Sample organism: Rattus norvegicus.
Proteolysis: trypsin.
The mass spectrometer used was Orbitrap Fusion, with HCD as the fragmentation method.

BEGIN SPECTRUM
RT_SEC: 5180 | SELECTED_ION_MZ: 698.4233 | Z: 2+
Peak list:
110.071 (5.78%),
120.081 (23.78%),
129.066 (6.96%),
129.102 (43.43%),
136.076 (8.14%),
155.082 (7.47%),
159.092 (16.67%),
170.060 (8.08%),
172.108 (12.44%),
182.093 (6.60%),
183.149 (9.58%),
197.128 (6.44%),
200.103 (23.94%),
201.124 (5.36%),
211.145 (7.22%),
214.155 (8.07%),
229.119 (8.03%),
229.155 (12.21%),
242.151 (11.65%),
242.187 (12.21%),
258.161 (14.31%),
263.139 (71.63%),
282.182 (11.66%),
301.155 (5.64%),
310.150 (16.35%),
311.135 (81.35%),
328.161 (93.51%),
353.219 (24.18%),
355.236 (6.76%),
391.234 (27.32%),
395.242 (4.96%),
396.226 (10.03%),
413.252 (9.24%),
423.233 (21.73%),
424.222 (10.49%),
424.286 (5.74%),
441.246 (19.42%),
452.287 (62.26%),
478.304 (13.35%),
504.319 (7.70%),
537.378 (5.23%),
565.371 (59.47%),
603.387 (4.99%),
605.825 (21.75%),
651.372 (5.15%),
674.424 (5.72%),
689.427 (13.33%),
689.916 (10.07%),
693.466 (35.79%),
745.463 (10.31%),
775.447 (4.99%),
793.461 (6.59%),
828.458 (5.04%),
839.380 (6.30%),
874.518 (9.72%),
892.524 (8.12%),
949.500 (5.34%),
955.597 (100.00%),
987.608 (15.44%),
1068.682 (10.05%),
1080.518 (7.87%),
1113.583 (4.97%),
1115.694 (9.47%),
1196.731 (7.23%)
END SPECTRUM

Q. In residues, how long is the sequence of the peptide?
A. Number of residues: 13.

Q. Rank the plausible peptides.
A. QAQIPLAAVIKPF
ID confidence: near certain

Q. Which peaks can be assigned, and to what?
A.
120.081  F immonium
172.108  a2
182.093  b2-H2O
183.149  int IP-CO
200.103  b2
211.145  int IP
214.155  int QI-CO
242.151  int QI
242.187  int IK
263.139  y2
282.182  int PLA
310.150  b3-H2O
311.135  b3-NH3
328.161  b3
353.219  int PLAA
355.236  int LAAV
391.234  y3
413.252  a4
423.233  b4-H2O
424.222  b4-NH3
441.246  b4
452.287  int QIPL
478.304  y9^2
504.319  y4
565.371  int PLAAVI
603.387  y5
674.424  y6
745.463  y7
775.447  b8-H2O
793.461  b8
874.518  b9-H2O
892.524  b9
955.597  y9
987.608  b10-H2O
1068.682  y10
1115.694  b11-H2O
1196.731  y11

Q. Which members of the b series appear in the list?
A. b2, b3, b4, b8 and b9.

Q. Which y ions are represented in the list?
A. y2, y3, y4, y5, y6, y7, y9, y10 and y11.